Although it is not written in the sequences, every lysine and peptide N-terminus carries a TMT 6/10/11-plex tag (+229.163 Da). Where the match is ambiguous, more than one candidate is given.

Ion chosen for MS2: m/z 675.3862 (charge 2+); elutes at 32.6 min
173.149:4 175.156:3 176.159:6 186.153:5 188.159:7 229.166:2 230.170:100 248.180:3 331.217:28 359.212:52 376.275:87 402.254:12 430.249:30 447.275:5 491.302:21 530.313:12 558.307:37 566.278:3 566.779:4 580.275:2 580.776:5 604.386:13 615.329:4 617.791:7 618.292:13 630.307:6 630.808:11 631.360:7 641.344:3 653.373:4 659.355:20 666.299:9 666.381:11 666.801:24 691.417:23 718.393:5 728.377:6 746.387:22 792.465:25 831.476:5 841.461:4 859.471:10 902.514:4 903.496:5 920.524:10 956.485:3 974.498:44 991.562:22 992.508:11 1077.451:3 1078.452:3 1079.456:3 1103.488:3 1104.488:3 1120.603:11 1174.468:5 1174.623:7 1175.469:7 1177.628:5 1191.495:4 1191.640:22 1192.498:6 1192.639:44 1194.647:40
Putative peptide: EAQTSLDK [99%]
Modified residues: only the fixed ones
Formula: C52[13C]8H102N12[15N]2O20
Theoretical neutral mass: 1348.7604 Da
Bond coverage: 7 of 7
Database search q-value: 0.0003
What each peak is: 376.28 is y1 +K, 491.30 is y2 +D, 604.39 is y3 +L, 691.42 is y4 +S, 792.47 is y5 +T, 920.52 is y6 +Q, 991.56 is y7 +A, 359.21 is b1 +E, 430.25 is b2 +A, 558.31 is b3 +Q, 659.36 is b4 +T, 746.39 is b5 +S, 859.47 is b6 +L, 974.50 is b7 +D, 902.51 is y6-H2O, 903.50 is y6-NH3, 641.34 is b4-H2O, 728.38 is b5-H2O, 841.46 is b6-H2O, 956.49 is b7-H2O, 331.22 is a1, 402.25 is a2, 530.31 is a3, 631.36 is a4, 718.39 is a5, 831.48 is a6, 666.38 is p-H2O++, 230.17 is cleaved tag

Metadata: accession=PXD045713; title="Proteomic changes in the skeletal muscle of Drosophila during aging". The sample was taken from Drosophila melanogaster. Recorded for this sample: run type: fraction series; strain: w1118; material: thorax (skeletal muscle), male; mixed conditions: age 1 week and 8 weeks; fraction: 4. Enzyme: trypsin. Acquired on Orbitrap Fusion with HCD.